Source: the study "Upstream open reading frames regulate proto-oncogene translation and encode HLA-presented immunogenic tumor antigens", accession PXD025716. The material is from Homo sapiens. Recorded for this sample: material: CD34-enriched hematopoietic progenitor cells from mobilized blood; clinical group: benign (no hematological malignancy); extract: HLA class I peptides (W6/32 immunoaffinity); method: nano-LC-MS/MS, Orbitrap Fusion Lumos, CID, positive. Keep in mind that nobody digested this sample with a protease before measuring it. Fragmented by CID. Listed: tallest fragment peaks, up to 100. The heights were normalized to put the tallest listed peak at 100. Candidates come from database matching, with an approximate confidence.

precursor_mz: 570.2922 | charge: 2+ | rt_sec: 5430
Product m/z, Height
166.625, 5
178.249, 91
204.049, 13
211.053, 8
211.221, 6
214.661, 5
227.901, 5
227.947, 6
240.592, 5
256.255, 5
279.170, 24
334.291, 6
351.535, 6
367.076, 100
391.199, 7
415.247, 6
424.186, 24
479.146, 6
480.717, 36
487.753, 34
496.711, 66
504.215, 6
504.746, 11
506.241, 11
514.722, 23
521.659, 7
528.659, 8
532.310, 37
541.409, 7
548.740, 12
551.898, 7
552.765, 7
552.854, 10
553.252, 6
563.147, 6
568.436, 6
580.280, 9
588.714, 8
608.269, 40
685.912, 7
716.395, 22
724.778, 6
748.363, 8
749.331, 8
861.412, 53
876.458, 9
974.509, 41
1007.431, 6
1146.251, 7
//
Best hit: PYYPSPGVLF
How sure: 90%
Error: -0.0 ppm | Share of listed intensity explained: 24% | Protein: Heterochromatin protein 1-binding protein 3 (HP1BP3, Q5SSJ5) | Location: 414-423 | Species: Homo sapiens | Residues whose order the peaks leave open: P1-Y3, P4-S5, P6-V8, L9-F10
Peak identities:
y2	279.170
y5	532.310
y7	716.395
b3	424.186
b5	608.269
b8	861.412
a5	580.280